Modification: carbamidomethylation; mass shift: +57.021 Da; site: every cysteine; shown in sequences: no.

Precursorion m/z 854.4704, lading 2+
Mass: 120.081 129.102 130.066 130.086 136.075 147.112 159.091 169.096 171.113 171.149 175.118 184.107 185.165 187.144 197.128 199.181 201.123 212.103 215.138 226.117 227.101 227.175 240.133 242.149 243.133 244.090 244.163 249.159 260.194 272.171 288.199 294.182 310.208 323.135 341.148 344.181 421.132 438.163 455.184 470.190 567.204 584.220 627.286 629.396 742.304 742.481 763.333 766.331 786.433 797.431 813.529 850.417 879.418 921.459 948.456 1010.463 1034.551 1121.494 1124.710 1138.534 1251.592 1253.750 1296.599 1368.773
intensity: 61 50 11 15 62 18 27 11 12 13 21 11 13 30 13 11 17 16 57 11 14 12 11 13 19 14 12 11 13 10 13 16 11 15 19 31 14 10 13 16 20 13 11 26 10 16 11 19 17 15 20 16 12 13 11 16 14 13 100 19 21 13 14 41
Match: NPQDEPLTAILQQLK [99%]
Modified residues: none | Calculated monoisotopic mass: 1706.9203 Da | Precursor mass error: +3.5 ppm | Intensity explained: 36% | Bonds covered: 10 of 14 | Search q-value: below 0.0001 | Source protein: DNA ligase (ATP) (ligD, A0ABM5LVD2) | Species: Bacillus atrophaeus
Ion assignments:
y1	147.112
y2	260.194
y5	629.396
y6	742.481
y7	813.529
y10	1124.710
y11	1253.750
y12	1368.773
y14++	797.431
b2	212.103
b4	455.184
b5	584.220
y1-H2O	129.102
y1-NH3	130.086
b3-NH3	323.135
b4-NH3	438.163
b5-NH3	567.204
b9-H2O	948.456
a2	184.107
int. PQDE	470.190

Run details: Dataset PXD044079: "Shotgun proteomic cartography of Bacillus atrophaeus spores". Derived from Bacillus atrophaeus ATCC 9372. Experimental condition: strain: ATCC 9372; material: spores; extract: SDS-PAGE single band, trypsin digest. The sample was digested using trypsin. Instrument = Q Exactive HF.